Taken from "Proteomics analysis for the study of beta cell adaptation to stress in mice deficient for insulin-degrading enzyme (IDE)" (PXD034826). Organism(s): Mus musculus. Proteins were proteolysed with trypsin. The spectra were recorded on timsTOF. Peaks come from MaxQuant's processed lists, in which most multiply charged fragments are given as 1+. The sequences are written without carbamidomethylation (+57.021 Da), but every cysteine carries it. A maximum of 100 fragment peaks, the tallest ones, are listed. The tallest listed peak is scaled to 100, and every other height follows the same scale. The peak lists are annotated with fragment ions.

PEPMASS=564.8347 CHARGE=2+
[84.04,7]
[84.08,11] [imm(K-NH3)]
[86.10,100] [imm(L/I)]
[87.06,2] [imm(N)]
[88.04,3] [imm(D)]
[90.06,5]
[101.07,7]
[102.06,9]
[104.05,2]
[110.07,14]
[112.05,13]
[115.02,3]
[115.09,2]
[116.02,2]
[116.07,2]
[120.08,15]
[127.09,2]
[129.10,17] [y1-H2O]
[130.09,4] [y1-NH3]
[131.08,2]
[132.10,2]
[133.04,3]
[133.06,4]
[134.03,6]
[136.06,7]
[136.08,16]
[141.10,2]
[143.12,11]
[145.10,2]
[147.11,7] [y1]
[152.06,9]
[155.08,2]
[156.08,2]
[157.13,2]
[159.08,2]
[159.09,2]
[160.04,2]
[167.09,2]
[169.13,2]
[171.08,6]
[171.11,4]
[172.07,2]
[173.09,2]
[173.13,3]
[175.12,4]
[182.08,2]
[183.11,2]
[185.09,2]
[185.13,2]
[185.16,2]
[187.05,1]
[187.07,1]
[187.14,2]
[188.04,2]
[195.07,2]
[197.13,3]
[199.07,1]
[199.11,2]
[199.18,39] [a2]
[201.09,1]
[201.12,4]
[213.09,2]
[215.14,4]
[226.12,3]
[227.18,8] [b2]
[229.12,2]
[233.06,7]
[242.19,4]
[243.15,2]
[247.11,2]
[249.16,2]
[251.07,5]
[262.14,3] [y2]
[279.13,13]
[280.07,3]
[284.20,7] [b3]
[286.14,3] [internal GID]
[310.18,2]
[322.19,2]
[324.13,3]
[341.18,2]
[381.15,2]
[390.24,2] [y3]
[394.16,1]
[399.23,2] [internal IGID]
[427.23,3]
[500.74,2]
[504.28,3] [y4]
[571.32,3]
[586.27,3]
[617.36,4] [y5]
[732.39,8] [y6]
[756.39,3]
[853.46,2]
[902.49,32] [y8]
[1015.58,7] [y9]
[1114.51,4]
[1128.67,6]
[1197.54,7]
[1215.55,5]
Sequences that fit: {"IIGIDINKDK": "moderate, 75%", "IIAVDINKDK": "very low, 25%"}
The fragments do not clearly separate these candidates.